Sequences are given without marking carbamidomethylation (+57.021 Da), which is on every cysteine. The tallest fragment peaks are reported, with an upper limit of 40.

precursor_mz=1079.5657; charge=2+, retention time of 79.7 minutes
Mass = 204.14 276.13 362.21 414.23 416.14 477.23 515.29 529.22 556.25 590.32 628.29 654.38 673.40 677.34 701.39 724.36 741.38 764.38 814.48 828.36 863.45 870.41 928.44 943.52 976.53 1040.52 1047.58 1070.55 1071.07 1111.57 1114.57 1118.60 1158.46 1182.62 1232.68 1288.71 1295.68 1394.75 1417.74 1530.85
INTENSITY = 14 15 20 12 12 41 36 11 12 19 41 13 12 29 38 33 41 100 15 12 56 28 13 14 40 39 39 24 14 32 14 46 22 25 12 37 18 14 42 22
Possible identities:
- VLDNGEIEGIAALVSSLDSAGK - confident
Modifications: none; Precursor error: +0.2 ppm; Observed mass: 2157.117 Da; Order not fixed by the main ion series: V1-E6, G9-I10, S19-A20, G21-K22
Peak identities: [(204.14, "y2"), (362.21, "y4"), (416.14, "internal DNGE"), (477.23, "y5"), (515.29, "y11-H2O^2"), (590.32, "y6"), (628.29, "b6"), (677.34, "y7"), (724.36, "b7-NH3"), (741.38, "b7"), (764.38, "y8"), (863.45, "y9"), (870.41, "b8"), (976.53, "y10"), (1040.52, "b10"), (1047.58, "y11"), (1070.55, "prec-H2O^2"), (1071.07, "prec-NH3^2"), (1111.57, "b11"), (1118.60, "y12"), (1182.62, "b12"), (1288.71, "y14"), (1295.68, "b13"), (1394.75, "b14"), (1417.74, "y15"), (1530.85, "y16")]

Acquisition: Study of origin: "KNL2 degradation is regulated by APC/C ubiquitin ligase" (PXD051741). Species of origin: Arabidopsis thaliana. Experimental condition: extract: IgG bead affinity purification, in-gel tryptic digest. Digestion was done with trypsin. The measurements were made on maXis.